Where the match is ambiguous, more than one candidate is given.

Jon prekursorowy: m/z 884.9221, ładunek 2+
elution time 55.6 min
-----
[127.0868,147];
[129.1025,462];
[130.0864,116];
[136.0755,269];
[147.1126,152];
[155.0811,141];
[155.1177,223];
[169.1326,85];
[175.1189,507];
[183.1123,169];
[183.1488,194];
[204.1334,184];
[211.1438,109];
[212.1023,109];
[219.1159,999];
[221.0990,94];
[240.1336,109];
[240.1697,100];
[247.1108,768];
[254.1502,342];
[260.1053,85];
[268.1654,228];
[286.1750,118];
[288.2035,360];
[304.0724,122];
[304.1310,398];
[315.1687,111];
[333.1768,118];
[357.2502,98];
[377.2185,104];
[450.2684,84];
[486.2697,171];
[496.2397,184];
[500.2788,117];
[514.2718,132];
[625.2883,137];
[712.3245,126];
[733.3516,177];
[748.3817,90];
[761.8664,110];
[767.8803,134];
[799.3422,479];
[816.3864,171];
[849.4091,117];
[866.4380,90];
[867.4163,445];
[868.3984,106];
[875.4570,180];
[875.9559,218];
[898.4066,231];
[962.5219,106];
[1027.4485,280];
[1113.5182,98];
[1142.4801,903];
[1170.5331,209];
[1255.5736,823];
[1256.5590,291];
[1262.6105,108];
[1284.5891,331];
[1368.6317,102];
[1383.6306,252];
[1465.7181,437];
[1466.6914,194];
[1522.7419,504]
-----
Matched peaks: 127.0868 int. GP-CO | 129.1025 y1-H2O | 130.0864 y1-NH3 | 136.0755 imm Y | 147.1126 y1 | 155.0811 int. GP | 183.1123 b2-CH4SO | 183.1488 int. PI-CO | 204.1334 y2 | 211.1438 int. PI | 219.1159 a2 | 240.1336 b3-CH4SO | 247.1108 b2 | 254.1502 int. VGP | 268.1654 int. GPI | 304.1310 b3 | 315.1687 y3-H2O | 333.1768 y3 | 450.2684 b5-CH4SO | 496.2397 y4 | 514.2718 b5 | 625.2883 y5 | 712.3245 y6 | 733.3516 y13++ | 761.8664 y14++ | 799.3422 y7 | 898.4066 y8 | 1027.4485 y9 | 1142.4801 y10 | 1255.5736 y11 | 1368.6317 y12 | 1465.7181 y13 | 1522.7419 y14
Candidate peptides:
- M[+15.9949]VGPIIDEVSSEYEGK (confidence 0.99)
Modifications: oxidation on M1; Precursor error: +3.4 ppm; Matched intensity: 64%; Bond coverage: 14 of 15; Source protein: Thioredoxin (trxA, A0A223V2S7); Protein positions: 35-50; Observed mass: 1767.830 Da; Residues whose order the peaks leave open: M1-V2

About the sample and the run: Sample source (organism): Maribacter sp. MAR_2009_72. Recorded for this sample: strain: MAR_2009_72 (DSM 29384); material: cells; medium: HaHa_100V with 0.3 g/L casamino acids; treatment: galactose; dose: 2 g/L; time: harvest at OD600 0.25. The peptides come from proteins digested with trypsin. Instrument: Q Exactive HF; fragmentation: HCD.